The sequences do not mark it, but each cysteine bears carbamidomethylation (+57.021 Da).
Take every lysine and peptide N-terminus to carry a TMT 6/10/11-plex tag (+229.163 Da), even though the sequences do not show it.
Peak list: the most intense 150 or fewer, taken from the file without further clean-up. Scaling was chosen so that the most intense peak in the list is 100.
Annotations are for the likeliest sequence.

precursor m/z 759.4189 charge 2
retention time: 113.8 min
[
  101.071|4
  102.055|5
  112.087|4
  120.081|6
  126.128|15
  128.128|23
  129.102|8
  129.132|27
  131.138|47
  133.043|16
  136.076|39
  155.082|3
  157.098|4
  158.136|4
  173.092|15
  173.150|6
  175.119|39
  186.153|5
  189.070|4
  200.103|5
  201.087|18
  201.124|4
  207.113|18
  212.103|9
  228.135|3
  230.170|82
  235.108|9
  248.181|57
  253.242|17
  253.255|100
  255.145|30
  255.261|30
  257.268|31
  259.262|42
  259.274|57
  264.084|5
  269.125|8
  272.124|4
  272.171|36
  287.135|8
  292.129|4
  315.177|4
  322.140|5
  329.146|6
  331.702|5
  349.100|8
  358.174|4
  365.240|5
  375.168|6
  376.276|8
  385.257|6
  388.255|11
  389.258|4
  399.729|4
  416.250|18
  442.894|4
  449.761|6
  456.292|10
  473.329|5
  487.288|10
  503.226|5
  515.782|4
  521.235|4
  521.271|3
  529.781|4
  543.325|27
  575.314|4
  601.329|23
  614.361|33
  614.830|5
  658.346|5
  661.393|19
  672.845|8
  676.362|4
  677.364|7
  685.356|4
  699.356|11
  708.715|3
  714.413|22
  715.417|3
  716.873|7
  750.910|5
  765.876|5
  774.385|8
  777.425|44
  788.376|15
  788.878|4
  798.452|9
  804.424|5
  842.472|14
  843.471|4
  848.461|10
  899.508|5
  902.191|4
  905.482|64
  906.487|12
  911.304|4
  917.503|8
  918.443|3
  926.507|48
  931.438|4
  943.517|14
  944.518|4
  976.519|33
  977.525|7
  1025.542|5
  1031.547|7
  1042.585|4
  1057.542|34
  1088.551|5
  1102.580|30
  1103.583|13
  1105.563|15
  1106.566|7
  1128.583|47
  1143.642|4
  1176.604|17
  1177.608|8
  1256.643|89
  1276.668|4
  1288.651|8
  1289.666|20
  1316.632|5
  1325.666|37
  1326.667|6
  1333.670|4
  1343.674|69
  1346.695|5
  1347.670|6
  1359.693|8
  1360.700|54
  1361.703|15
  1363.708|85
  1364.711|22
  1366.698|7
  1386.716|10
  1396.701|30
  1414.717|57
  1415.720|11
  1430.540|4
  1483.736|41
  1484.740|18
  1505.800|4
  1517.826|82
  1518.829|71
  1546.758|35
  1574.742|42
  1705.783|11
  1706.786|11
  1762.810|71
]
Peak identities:
| m/z | ion |
|---|---|
| 175.119 | y1 +R |
| 575.314 | y5 |
| 676.362 | y6 +T |
| 804.424 | y7 +Q |
| 917.503 | y8 +L |
| 1031.547 | y9 +N |
| 1102.580 | y10 +A |
| 416.250 | b1 +W |
| 487.288 | b2 +A |
| 601.329 | b3 +N |
| 714.413 | b4 +L |
| 842.472 | b5 +Q |
| 943.517 | b6 +T |
| 1042.585 | b7 +V |
| 1143.642 | b8 +T |
| 287.135 | y2-NH3 |
| 358.174 | y3-NH3 |
| 658.346 | y6-H2O |
| 388.255 | a1 |
| 750.910 | p-NH3^2+ |
| 1517.826 | p |
| 101.071 | Imm-Q |
| 102.055 | Imm-E |
| 112.087 | Imm-R-NH3 |
| 230.170 | tag ion |
| 126.128 | reporter |
| 128.128 | reporter |
| 129.132 | reporter |
| 131.138 | reporter |
| 389.258 | a1 M+1 |
| 715.417 | b4 M+1 |
| 843.471 | b5 M+1 |
| 944.518 | b6 M+1 |
| 1103.583 | y10 M+1 |
| 1518.829 | p M+1 |
Suggested sequence: WANLQTVTAER, probable, 90%
Mods: only the fixed ones
Elemental formula: C64[13C]4H109N18[15N]O20
Intensity explained: 24%
Cleavages seen: 9 of 10
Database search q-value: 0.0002
Source protein: Spectrin alpha (MGAL_10B045158, A0A8B6D810)
Location: 1174-1184
Species: Mytilus galloprovincialis
Measured neutral mass: 1516.823 Da
Order not fixed by the main ion series: A9-E10

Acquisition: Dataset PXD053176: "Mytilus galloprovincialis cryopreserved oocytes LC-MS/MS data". The sample under study is from Mytilus galloprovincialis. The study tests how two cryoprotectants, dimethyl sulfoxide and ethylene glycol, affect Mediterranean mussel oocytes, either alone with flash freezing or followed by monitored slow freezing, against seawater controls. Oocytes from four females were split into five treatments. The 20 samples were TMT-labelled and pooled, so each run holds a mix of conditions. Sample conditions: material: oocytes; multiplexed conditions: seawater control, DMSO 1.5 M, ethylene glycol 1.5 M, each cryoprotectant with flash freezing or monitored slow freezing; fraction: 6. The proteins had been digested by trypsin. The instrument used was LTQ Orbitrap Elite.